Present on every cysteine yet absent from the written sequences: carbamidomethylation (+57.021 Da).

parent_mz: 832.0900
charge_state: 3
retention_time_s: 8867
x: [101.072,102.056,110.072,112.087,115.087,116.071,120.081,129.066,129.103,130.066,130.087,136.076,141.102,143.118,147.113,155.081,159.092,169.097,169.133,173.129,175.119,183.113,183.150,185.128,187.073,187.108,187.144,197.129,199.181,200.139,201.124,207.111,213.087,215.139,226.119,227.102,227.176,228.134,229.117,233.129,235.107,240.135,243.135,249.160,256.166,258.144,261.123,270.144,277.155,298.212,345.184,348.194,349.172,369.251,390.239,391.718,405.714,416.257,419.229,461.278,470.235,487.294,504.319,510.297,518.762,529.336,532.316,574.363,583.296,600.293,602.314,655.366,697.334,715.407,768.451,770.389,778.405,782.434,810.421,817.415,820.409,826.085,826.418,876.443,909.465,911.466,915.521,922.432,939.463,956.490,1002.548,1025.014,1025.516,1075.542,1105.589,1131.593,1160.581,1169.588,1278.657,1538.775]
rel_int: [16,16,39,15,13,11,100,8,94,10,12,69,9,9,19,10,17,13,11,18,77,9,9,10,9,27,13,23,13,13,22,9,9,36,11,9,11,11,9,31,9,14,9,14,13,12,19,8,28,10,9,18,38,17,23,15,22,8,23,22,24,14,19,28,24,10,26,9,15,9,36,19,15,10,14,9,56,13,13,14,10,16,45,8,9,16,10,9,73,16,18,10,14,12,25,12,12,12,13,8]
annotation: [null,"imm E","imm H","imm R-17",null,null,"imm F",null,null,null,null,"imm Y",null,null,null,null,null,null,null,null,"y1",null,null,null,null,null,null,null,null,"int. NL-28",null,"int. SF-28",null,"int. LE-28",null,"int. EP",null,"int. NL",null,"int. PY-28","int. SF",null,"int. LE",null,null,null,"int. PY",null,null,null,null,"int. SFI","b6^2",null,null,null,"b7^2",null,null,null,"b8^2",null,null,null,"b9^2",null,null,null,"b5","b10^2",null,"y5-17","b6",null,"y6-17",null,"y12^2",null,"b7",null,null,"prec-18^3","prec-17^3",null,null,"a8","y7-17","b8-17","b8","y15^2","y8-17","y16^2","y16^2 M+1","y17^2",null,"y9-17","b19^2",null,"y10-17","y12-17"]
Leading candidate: STRTHNLEPYFESFINNLRR 99%
PTMs: none
Calculated mass: 2493.2513 Da
Mass error: -1.3 ppm
Backbone bonds with an ion: 9 of 19
From protein: Keratin, type II cytoskeletal 1 (KRT1, P04264)
Order taken from the database: S1-R3, F11-R19

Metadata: organism=Homo sapiens. Sample conditions: material: peripheral blood mononuclear cells; treatment: inflammatory stimulation plus dexamethasone; extract: cytoplasmic proteins. Fragmentation type: HCD.